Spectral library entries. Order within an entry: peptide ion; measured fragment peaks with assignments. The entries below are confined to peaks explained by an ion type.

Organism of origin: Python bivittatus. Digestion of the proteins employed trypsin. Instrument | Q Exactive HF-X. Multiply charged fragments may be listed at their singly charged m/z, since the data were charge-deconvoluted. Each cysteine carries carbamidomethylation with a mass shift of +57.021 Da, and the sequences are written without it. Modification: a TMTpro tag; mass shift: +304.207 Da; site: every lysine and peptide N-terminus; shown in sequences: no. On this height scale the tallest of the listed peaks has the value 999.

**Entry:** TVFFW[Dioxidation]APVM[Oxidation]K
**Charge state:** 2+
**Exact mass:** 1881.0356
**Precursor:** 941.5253
        mass    INTENSITY        label
     120.081          255        Imm-F
     305.215          522    whole tag
     378.267           96           a1
     406.263          682           b1
     451.320          756           y1
     477.336          131           a2
     487.320          109        b2-18
     505.331          568           b2
     534.358          518        y2-64
     598.356          179           y2
     624.404          157           a3
     652.399          650           b3
     730.479          999        y4-64
     771.473          124           a4
     794.478          326           y4
     799.467          156           b4
     801.518          282        y5-64
     989.541          110           a5
    1017.537          800           b5
    1060.585          178           a6
    1088.574          871           b6
    1166.652          183        y7-64
    1256.704          149           a8
    1284.696          229           b8
    1313.724          168        y8-64
$$$$
Certainty: 0.90

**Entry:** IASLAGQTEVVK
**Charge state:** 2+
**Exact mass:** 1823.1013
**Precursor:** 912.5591
        mass    INTENSITY        label
     305.214          213    whole tag
     390.303          148           a1
     418.299          367           b1
     451.320          573           y1
     489.336          191           b2
     550.389          214           y2
     558.356           31        b3-18
     576.368          193           b3
     649.457          129           y3
     661.457           43           a4
     671.441           57        b4-18
     689.452          185           b4
     760.490          232           b5
     778.500           77           y4
     817.510           79           b6
     879.547          134           y5
     904.051           41    prec-17^2
     945.569          121           b7
    1007.605           33           y6
    1028.605           37        b8-18
    1046.615           75           b8
    1064.626          170           y7
    1135.664          122           y8
    1157.649           32        b9-18
    1175.659          159           b9
    1248.749           42           y9
    1274.727          143          b10
    1335.781           72          y10
    1373.799          120          b11
    1406.818          144          y11
    1824.109          999         prec
$$$$
Certainty: 0.99

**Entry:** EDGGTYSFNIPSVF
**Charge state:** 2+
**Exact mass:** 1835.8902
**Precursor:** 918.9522
        mass    INTENSITY        label
     120.081          438        Imm-F
     136.076          314        Imm-Y
     157.097          121 internal PS-28
     159.113           88 internal SV-28
     166.086           78           y1
     167.082          395 internal PS-18
     185.092          405  internal PS
     187.108          146  internal SV
     207.113           75 internal SF-28
     235.108           56  internal SF
     262.119          109  internal FN
     265.155          212           y2
     266.150          503 internal PSV-18
     284.160          289 internal PSV
     305.214           96    whole tag
     349.151           81 internal SFN
     352.186           42           y3
     434.257          157           b1
     449.239          523           y4
     549.284          240           b2
     606.306           50           b3
     663.327          145           b4
     746.364          219        b5-18
     764.374          413           b5
     899.441           83           a6
     909.426           84        b6-18
     927.438          365           b6
     986.473           39           a7
     996.459          180        b7-18
     997.461          213 b7-18 isotope
    1014.469          404           b7
    1133.542           73           a8
    1143.529          181        b8-18
    1161.538          175           b8
    1247.585          101           a9
    1257.566           72        b9-18
    1275.581          999           b9
    1360.669          124          a10
    1388.664          239          b10
$$$$
Certainty: 0.99

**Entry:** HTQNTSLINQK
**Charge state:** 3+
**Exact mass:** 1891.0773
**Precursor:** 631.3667
        mass    INTENSITY        label
     110.072           97        Imm-H
     305.214          228    whole tag
     327.188          125      b3-18^2
     384.210           74      b4-18^2
     414.279           60           a1
     442.273          281           b1
     451.320          636           y1
     543.321          131           b2
     562.352          146        y2-17
     579.379          307           y2
     643.384           75           a3
     671.380          386           b3
     676.394          175        y3-17
     693.421          798           y3
     785.423          528           b4
     789.480           79        y4-17
     806.506          255           y4
     858.475           76           a5
     868.459          477        b5-18
     886.469          368           b5
     945.506           63           a6
     955.491          999        b6-18
     973.502          332           b6
    1058.592          109           a7
    1068.575          371        b7-18
    1086.586          144           b7
$$$$
Certainty: 0.99

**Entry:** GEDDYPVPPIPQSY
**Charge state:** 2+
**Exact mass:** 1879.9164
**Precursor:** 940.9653
        mass    INTENSITY        label
     136.076           85        Imm-Y
     182.081           84           y1
     183.149           34 internal PI-28
     195.113           83  internal PP
     198.124          176 internal PQ-28
     211.144           32  internal PI
     216.098           40  internal QS
     226.118          972  internal PQ
     269.113           36           y2
     305.214          107    whole tag
     308.197          332 internal PPI
     313.150          265 internal PQS
     362.236           55           b1
     379.161          111        y3-18
     397.172           59           y3
     405.249           29 internal PPIP
     476.214           84        y4-18
     477.197          127        y4-17
     491.278           59           b2
     494.224          806           y4
     533.308           73 internal PPIPQ
     606.305          188           b3
     620.340           44 internal PPIPQS
     703.321           65        b4-18
     721.332          866           b4
     801.414          999           y7
     856.401          149           a5
     866.386           59        b5-18
     884.395          851           b5
     981.448          493           b6
    1052.521          328           a7
    1062.504           79        b7-18
    1080.517          977           b7
    1177.571           38           b8
    1387.706           42          b10
$$$$
Certainty: 0.99